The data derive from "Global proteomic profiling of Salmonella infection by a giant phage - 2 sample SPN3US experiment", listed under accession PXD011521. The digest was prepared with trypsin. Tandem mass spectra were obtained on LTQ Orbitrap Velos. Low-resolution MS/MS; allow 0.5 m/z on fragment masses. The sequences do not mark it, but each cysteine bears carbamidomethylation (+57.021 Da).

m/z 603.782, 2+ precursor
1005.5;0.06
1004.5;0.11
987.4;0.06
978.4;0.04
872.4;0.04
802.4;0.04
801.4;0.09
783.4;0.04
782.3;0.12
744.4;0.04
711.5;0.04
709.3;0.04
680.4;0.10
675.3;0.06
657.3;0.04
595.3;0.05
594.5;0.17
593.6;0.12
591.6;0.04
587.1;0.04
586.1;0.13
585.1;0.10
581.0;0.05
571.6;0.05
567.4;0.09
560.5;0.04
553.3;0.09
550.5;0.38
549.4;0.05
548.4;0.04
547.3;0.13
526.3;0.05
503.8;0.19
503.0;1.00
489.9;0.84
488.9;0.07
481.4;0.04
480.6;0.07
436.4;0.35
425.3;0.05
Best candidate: IDPVGACVGM(+31.99)R [30%]
Ion assignments:
1005.5;0.06 = n/a
1004.5;0.11 = a_10+
987.4;0.06 = n/a
978.4;0.04 = y_9+
872.4;0.04 = n/a
802.4;0.04 = n/a
801.4;0.09 = n/a
783.4;0.04 = y_7+ iso1
782.3;0.12 = y_7+
744.4;0.04 = n/a
711.5;0.04 = n/a
709.3;0.04 = n/a
680.4;0.10 = n/a
675.3;0.06 = n/a
657.3;0.04 = n/a
595.3;0.05 = n/a
594.5;0.17 = precursor-H2O++
593.6;0.12 = n/a
591.6;0.04 = n/a
587.1;0.04 = n/a
586.1;0.13 = n/a
585.1;0.10 = n/a
581.0;0.05 = n/a
571.6;0.05 = n/a
567.4;0.09 = n/a
560.5;0.04 = n/a
553.3;0.09 = b_6+
550.5;0.38 = n/a
549.4;0.05 = n/a
548.4;0.04 = n/a
547.3;0.13 = y_10++
526.3;0.05 = n/a
503.8;0.19 = n/a
503.0;1.00 = n/a
489.9;0.84 = y_9++
488.9;0.07 = n/a
481.4;0.04 = n/a
480.6;0.07 = n/a
436.4;0.35 = n/a
425.3;0.05 = b_4+